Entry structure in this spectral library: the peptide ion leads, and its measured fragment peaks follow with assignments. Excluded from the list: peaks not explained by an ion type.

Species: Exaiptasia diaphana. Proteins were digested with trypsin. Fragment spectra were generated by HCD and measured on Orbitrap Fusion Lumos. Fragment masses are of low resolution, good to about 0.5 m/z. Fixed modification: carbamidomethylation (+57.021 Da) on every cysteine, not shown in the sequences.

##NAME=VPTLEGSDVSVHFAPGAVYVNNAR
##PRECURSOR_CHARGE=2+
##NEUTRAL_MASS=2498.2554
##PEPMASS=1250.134
#Mass I assignment
298.24 7 b3
474.29 7 y4
540.34 9 b5
736.44 12 y6
781.42 7 b8-H2O
799.46 22 b8
800.42 8 b8 M+1
835.51 7 y7
898.48 9 b9
967.57 11 b10-H2O
980.72 10 y19^2
985.52 6 b10
1043.60 7 y10-NH3
1060.62 100 y10
1061.61 49 y10 M+1
1066.61 8 b11-H2O
1131.66 57 y11
1132.65 32 y11 M+1
1200.95 16 y23^2
1221.65 15 b12
1222.66 10 b12 M+1
1278.76 40 y12
1279.74 22 y12 M+1
1340.75 8 a13
1368.74 12 b13
1369.78 7 b13 M+1
1415.80 31 y13
1416.79 22 y13 M+1
1439.77 12 b14
1440.77 10 b14 M+1
1601.92 9 y15
1602.88 7 y15 M+1
$$$$
Estimated probability: 0.99